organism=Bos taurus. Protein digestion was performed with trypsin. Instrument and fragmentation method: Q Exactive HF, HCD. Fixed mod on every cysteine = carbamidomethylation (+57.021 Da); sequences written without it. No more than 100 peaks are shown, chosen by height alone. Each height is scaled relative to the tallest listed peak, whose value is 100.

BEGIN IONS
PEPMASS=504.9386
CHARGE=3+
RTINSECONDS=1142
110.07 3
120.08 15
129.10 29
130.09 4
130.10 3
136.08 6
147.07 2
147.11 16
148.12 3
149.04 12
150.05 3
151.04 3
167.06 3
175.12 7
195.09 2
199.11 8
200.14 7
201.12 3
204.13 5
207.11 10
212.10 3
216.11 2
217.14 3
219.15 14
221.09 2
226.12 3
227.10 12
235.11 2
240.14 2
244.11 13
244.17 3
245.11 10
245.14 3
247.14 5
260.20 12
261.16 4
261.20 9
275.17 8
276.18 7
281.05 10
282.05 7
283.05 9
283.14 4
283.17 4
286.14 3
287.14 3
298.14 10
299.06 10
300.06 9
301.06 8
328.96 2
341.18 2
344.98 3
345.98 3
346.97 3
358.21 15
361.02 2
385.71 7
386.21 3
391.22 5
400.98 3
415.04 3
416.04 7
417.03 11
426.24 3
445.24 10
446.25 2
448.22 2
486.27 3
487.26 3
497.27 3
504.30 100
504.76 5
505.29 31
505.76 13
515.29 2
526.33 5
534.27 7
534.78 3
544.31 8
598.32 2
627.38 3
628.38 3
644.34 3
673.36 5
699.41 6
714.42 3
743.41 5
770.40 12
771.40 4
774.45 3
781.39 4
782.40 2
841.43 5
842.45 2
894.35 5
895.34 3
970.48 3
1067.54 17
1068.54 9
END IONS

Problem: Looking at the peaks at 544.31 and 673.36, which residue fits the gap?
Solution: Spacing 129.05 -> glutamate (E), residue mass 129.04.

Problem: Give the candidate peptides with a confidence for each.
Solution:
* VFAKPEAPEVSPNK (prob. 99%)

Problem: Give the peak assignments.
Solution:
- 120.08: imm. F
- 129.10: y1-H2O
- 130.09: y1-NH3
- 130.10: y1-H2O iso1
- 147.11: y1
- 148.12: y1 iso1
- 219.15: a2
- 247.14: b2
- 261.16: y2
- 298.14: PEA internal
- 341.18: y3-NH3
- 358.21: y3
- 385.71: y7^2
- 386.21: y7^2 iso1
- 426.24: AKPE internal
- 445.24: y4
- 534.27: y10^2
- 544.31: y5
- 598.32: y11^2
- 673.36: y6
- 743.41: b7
- 770.40: y7
- 771.40: y7 iso1
- 841.43: y8
- 970.48: y9
- 1067.54: y10
- 1068.54: y10 iso1

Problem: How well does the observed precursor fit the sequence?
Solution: Compared with the calculated m/z (504.9401), the error amounts to -2.9 ppm.